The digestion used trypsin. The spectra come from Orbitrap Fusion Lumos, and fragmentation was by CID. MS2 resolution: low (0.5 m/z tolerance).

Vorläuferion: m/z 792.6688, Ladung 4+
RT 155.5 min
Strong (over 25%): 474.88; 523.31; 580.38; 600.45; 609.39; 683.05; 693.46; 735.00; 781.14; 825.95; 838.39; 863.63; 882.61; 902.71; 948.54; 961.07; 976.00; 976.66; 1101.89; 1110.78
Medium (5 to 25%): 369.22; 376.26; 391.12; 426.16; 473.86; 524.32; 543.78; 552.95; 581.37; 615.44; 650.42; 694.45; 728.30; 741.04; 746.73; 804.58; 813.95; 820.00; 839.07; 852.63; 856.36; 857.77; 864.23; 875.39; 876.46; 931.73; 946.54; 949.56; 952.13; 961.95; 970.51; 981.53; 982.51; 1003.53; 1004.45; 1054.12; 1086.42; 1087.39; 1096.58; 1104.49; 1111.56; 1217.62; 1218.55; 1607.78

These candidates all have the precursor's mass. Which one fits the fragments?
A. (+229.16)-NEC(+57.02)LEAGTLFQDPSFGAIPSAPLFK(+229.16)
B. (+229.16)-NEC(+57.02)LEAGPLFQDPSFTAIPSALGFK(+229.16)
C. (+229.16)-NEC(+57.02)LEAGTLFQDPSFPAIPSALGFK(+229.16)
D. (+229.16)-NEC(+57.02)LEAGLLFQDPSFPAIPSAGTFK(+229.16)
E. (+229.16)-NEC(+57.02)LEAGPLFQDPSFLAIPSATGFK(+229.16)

Option C, (+229.16)-NEC(+57.02)LEAGTLFQDPSFPAIPSALGFK(+229.16).

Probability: 0.99
Peak assignments: y3 = 580.38 | b18++ = 1110.78 | y13++ = 781.14 | b10++ = 683.05 | y2 = 523.31 | y7 = 948.54 | b15-H2O++ = 961.07 | y7++ = 474.88 | y15++ = 902.71 | b9++ = 609.39 | y16++ = 976.00 | y14++ = 838.39 | y4 = 693.46 | b9 = 1217.62 | y3 isotope = 581.37 | b12++ = 804.58 | b7 = 1003.53 | y1 = 376.26 | y7 isotope = 949.56 | b8++ = 552.95 | y10++ = 615.44 | b5 = 875.39 | b9 isotope = 1218.55 | y2 isotope = 524.32 | b6++ = 473.86 | b8 = 1104.49 | y4 isotope = 694.45 | b6 = 946.54 | b17++ = 1054.12 | b8-H2O = 1086.42 | b7 isotope = 1004.45 | b8-H2O isotope = 1087.39 | b4-H2O = 728.30 | b12 = 1607.78